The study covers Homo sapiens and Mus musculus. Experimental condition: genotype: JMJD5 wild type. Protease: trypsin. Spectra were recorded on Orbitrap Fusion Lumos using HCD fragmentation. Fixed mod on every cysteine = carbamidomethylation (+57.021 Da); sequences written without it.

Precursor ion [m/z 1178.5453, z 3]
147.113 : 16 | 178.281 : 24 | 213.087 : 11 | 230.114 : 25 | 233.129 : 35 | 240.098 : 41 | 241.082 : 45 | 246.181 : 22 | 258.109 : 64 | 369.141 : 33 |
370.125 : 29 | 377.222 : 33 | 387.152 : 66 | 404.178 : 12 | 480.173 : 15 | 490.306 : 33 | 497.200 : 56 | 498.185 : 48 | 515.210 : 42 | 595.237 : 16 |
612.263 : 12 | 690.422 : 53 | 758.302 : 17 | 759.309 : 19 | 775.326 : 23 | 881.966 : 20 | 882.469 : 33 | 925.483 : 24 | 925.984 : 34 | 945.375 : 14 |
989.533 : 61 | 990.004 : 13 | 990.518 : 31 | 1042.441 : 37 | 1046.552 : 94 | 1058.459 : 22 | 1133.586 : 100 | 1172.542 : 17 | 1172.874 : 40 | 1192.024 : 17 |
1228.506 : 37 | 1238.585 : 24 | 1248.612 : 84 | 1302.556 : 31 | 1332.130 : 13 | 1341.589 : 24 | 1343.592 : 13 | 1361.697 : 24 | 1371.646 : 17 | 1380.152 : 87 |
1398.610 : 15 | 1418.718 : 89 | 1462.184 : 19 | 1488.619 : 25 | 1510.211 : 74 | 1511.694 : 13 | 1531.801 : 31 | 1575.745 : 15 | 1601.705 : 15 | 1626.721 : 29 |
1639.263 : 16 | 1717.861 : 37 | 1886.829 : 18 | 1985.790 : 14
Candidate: QEEQPYPWGPRDSMDGELGLDSGPSDSLLMVK [99%]
Mods: none; Monoisotopic mass: 3532.6127 Da; Mass error: +0.4 ppm; Matched intensity: 71%; Cleavages seen: 19 of 31; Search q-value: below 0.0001; Organism: Homo sapiens; Observed mass: 3532.614 Da; Order not fixed by the main ion series: Q1-E2, P7-W8, G9-D15, G16-E17, P24-D26, S27-L28
Peak assignments: y(1)+ at 147.113, a(2)+ at 230.114, b(2)-H2O+ at 240.098, b(2)-NH3+ at 241.082, y(2)+ at 246.181, b(2)+ at 258.109, b(3)-H2O+ at 369.141, b(3)-NH3+ at 370.125, y(3)+ at 377.222, b(3)+ at 387.152, y(4)+ at 490.306, b(4)-H2O+ at 497.200, b(4)-NH3+ at 498.185, b(4)+ at 515.210, b(5)-NH3+ at 595.237, b(5)+ at 612.263, y(6)+ at 690.422, b(6)-NH3+ at 758.302, b(6)+ at 775.326, y(9)+ at 989.533, y(10)+ at 1046.552, b(8)+ at 1058.459, y(11)+ at 1133.586, precursor-H2O+++ at 1172.542, precursor-NH3+++ at 1172.874, b(21)-H2O++ at 1192.024, y(24)++ at 1238.585, y(12)+ at 1248.612, y(13)+ at 1361.697, y(26)-NH3++ at 1371.646, y(26)++ at 1380.152, y(14)+ at 1418.718, y(28)++ at 1510.211, y(15)+ at 1531.801, y(17)+ at 1717.861, b(17)-NH3+ at 1985.790